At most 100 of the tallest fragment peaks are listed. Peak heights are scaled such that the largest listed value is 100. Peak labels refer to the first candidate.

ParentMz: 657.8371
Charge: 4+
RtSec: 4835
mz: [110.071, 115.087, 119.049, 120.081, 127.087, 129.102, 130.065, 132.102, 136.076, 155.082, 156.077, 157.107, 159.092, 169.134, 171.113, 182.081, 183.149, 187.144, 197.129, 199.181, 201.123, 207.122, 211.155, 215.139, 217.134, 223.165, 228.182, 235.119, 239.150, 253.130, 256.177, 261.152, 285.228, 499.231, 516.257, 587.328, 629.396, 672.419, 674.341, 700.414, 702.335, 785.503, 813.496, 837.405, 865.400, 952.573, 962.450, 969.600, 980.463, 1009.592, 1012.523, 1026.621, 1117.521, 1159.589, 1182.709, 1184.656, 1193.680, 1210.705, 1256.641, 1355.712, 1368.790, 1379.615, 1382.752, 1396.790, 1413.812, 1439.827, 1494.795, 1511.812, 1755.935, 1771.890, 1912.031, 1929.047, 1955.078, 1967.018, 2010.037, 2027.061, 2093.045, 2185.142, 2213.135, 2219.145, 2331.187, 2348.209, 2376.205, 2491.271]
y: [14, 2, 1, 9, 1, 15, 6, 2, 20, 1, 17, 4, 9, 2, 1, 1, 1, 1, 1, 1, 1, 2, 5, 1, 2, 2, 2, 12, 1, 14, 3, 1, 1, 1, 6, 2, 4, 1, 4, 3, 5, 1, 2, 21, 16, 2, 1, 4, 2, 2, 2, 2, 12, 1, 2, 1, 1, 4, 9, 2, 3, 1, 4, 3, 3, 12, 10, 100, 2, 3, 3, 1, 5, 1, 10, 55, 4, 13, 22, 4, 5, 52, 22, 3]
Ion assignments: imm(H) (110.071), b2-NH3^2 (120.081), int GP-CO (127.087), imm(Y) (136.076), int GP (155.082), y1 (156.077), imm(W) (159.092), int VP-CO (169.134), int VP (197.129), int SL (201.123), a2 (228.182), y2-H2O (235.119), b2-NH3 (239.150), y2 (253.130), b2 (256.177), int DPFR (516.257), b5 (587.328), a6 (672.419), b6 (700.414), int PFRDW (702.335), a7 (785.503), b7 (813.496), int PFRDWY (865.400), b8-NH3 (952.573), b8 (969.600), b9-NH3 (1009.592), b9 (1026.621), y8 (1117.521), a11 (1182.709), b11-NH3 (1193.680), b11 (1210.705), a12 (1368.790), b12 (1396.790), b13-NH3 (1494.795), b13 (1511.812), b15 (1755.935), b16 (1912.031), b17-NH3 (2010.037), b17 (2027.061), a18 (2185.142), b18 (2213.135), a19 (2348.209), b19 (2376.205)
Matches:
1. RVPFSLLRGPSWDPFRDWYPH 99%
Precursor error: +0.3 ppm | Share of listed intensity explained: 76% | Bonds covered: 15 of 20 | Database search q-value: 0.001 | Taxon: Homo sapiens | Measured neutral mass: 2627.319 Da | Order taken from the database: R1-V2, P3-S5, P10-S11, P14-F15

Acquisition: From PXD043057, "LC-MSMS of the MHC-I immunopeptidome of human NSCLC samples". Derived from Homo sapiens. Sample details: material: lung tumor tissue; clinical group: non-small cell lung carcinoma; extract: MHC class I immunoprecipitation (W6/32), eluted peptides. No protease digestion was performed before the peptides were measured. Instrument | orbitrap.